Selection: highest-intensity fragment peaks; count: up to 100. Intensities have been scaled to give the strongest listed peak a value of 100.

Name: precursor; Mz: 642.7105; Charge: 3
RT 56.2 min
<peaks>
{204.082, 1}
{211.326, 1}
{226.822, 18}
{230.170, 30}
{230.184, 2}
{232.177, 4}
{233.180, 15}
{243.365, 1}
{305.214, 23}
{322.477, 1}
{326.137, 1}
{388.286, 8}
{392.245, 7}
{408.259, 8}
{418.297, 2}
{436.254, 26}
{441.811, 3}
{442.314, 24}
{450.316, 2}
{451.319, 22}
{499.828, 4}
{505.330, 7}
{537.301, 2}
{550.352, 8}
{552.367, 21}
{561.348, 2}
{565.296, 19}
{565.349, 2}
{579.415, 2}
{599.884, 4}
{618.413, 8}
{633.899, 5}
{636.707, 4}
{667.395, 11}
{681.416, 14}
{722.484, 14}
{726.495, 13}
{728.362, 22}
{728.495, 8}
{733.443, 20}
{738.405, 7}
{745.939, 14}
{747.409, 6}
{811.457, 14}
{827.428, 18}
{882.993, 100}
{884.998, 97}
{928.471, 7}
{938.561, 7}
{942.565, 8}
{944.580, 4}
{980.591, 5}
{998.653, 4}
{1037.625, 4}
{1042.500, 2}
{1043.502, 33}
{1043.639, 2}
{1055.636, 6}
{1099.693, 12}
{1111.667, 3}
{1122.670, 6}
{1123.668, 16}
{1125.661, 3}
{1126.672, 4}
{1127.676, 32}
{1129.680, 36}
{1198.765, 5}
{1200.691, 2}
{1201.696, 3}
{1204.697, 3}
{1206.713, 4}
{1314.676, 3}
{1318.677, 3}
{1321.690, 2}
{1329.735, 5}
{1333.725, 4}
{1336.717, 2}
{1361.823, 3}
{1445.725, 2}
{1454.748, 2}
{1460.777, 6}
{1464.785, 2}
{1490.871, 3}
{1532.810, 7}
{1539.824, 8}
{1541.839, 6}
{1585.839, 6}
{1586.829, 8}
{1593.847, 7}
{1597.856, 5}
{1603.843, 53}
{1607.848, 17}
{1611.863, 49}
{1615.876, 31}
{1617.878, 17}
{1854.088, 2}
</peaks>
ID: [+304.2071]-MEYVTDK[+304.2071]K[+304.2071] (0.99)
Mods: a TMTpro tag on the N-terminus, a TMTpro tag on K7 and a TMTpro tag on K8; Error: -0.9 ppm; Bond coverage: 7 of 7; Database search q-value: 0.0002; From protein: Elongation factor 4 (lepA, P60930); Residues: 434-441; Organism: Bdellovibrio bacteriovorus; Precursor neutral mass: 1925.110 Da; Order taken from the database: none
Fragment assignments:
m/z 305.214: tag ion
m/z 408.259: a1
m/z 436.254: b1
m/z 442.314: y2++
m/z 451.319: y1
m/z 499.828: y3++
m/z 537.301: a2
m/z 550.352: y4++
m/z 565.296: b2
m/z 599.884: y5++
m/z 636.707: precursor-H2O+++
m/z 681.416: y6++
m/z 728.362: b3
m/z 738.405: b7++
m/z 745.939: y7++
m/z 827.428: b4
m/z 928.471: b5
m/z 998.653: y3
m/z 1043.502: b6
m/z 1099.693: y4
m/z 1198.765: y5
m/z 1361.823: y6
m/z 1490.871: y7

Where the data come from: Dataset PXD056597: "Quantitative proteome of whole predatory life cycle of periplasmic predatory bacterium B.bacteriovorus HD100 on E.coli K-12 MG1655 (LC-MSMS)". The sample material stems from Bdellovibrio bacteriovorus HD100. Conditions of this sample: strain: HD100 and K-12 MG1655; material: cell pellet; genotype: wild type; medium: Ca/HEPES buffer. Proteins were proteolysed with trypsin. Instrument: Orbitrap Fusion Lumos.